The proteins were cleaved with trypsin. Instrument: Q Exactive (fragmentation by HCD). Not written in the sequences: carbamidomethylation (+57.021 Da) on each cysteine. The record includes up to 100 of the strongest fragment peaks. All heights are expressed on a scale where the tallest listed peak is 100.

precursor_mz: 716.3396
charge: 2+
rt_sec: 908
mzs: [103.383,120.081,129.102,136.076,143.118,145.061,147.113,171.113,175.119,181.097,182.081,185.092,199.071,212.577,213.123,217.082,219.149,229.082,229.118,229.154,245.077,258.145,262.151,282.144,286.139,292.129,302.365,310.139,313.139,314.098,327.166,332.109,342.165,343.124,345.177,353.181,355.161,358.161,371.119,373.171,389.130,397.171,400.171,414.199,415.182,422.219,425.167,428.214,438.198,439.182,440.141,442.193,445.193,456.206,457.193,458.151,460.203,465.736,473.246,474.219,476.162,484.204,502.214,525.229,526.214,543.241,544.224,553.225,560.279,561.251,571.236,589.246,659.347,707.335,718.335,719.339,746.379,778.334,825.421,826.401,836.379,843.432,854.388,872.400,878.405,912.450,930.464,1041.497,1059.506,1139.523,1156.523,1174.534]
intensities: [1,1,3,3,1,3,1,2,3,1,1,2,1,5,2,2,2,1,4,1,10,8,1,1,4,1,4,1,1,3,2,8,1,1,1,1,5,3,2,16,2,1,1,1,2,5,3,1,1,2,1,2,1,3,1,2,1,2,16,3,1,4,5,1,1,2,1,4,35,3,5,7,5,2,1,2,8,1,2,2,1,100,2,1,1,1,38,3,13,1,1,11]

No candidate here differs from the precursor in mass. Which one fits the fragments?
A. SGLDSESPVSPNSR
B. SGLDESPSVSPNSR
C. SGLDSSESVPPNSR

Answer: B (SGLDESPSVSPNSR).

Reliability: secure
Assignments: 143.118 is internal-GL-CO, 145.061 is b_2, 171.113 is internal-GL, 175.119 is y_1, 185.092 is internal-SP, 199.071 is internal-ES-H2O, 217.082 is internal-ES, 229.118 is internal-LD, 245.077 is internal-DE, 258.145 is b_3, 262.151 is y_2, 286.139 is internal-GLD, 314.098 is internal-DES-H2O, 332.109 is internal-DES, 345.177 is a_4, 355.161 is b_4-H2O, 358.161 is internal-LDE, 373.171 is b_4, 415.182 is internal-GLDE, 422.219 is y_8 2+, 445.193 is internal-LDES, 465.736 is y_9 2+, 473.246 is y_4, 474.219 is a_5, 484.204 is b_5-H2O, 502.214 is b_5, 560.279 is y_5, 561.251 is a_6, 571.236 is b_6-H2O, 589.246 is b_6, 659.347 is y_6, 707.335 is prec-H2O 2+, 746.379 is y_7, 825.421 is y_8-H2O, 826.401 is y_8-NH3, 843.432 is y_8, 854.388 is b_9-H2O, 872.400 is b_9, 912.450 is y_9-H2O, 930.464 is y_9, 1041.497 is y_10-H2O, 1059.506 is y_10, 1156.523 is y_11-H2O, 1174.534 is y_11